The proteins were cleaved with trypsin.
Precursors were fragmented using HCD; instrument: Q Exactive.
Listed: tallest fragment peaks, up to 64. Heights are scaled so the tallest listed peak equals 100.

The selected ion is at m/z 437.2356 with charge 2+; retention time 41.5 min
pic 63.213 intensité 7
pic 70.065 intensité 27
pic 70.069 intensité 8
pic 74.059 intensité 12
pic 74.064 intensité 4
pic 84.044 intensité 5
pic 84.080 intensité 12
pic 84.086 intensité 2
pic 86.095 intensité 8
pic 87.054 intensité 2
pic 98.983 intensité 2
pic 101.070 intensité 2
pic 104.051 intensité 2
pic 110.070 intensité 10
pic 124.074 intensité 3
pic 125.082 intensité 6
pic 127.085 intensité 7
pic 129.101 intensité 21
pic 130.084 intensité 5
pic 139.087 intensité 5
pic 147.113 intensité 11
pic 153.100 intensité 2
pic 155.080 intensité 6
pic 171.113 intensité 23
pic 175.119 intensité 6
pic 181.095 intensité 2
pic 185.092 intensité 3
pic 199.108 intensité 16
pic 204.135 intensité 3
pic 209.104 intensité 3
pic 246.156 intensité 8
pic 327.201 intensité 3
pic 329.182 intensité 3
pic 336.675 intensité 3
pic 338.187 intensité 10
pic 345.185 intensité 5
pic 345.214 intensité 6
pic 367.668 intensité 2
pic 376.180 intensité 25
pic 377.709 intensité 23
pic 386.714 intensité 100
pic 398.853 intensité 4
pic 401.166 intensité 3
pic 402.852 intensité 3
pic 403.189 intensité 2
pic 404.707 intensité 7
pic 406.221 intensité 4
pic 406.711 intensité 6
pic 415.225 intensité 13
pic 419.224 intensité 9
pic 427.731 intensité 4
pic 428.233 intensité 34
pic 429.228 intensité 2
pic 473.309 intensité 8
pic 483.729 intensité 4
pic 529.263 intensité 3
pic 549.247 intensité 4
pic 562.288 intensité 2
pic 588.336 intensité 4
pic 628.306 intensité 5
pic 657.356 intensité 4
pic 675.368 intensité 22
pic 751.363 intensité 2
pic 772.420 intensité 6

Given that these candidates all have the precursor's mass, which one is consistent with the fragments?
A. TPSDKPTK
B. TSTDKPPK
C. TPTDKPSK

Candidate A. Totals of matched b and y ions: 11 for A, 3 for B and 6 for C.

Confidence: 0.90
Identified fragments:
y1 147.11
y3 345.21
y4 473.31
y5 588.34
y6 675.37
y6^2 338.19
y7 772.42
y7^2 386.71
b2 199.11
b4 401.17
b5 529.26
y1-17 130.08
y3-18 327.20
y6-18 657.36
y6-18^2 329.18
y7-18^2 377.71
b2-18 181.10
a1 74.06
a2 171.11
precursor-18^2 428.23
PS internal 185.09
immonium P 70.07
immonium K-17 84.08